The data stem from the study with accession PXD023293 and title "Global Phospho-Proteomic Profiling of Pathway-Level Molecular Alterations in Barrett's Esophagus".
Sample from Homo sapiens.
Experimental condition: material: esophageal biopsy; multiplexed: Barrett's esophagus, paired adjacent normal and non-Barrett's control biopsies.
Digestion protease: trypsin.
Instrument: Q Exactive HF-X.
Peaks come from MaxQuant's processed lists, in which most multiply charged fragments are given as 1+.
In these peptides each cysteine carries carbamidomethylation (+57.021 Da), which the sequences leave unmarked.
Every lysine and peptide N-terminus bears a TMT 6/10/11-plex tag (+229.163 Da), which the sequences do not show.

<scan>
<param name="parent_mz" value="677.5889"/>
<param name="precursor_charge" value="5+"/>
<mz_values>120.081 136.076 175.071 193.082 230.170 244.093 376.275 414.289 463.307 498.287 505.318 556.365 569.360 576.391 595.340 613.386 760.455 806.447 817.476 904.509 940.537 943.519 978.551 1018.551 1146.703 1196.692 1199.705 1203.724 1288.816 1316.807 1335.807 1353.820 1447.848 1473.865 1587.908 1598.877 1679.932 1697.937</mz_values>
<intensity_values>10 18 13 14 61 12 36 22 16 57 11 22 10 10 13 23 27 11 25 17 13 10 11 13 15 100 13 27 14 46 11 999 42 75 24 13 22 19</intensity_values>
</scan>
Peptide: GPGGPPPKGLMYSVNPNKVDDLSK (prob. 0.99)
Mods: only the fixed ones
Precursor error: -0.4 ppm
Intensity explained: 27%
Bond coverage: 13 of 23
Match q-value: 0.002
Species: Homo sapiens
Measured neutral mass: 3382.908 Da
Ions assigned: y9 1473.865, tag ion 230.170, b4 498.287, b10 1316.807, b11 1447.848, y1 376.275, b9 1203.724, y10 1587.908, b13-H2O 1679.932, b13 1697.937, Imm-Y 136.076, y2 463.307, b8 1146.703, a10 1288.816, b5 595.340, y5 806.447, y3 576.391, int PNK 569.360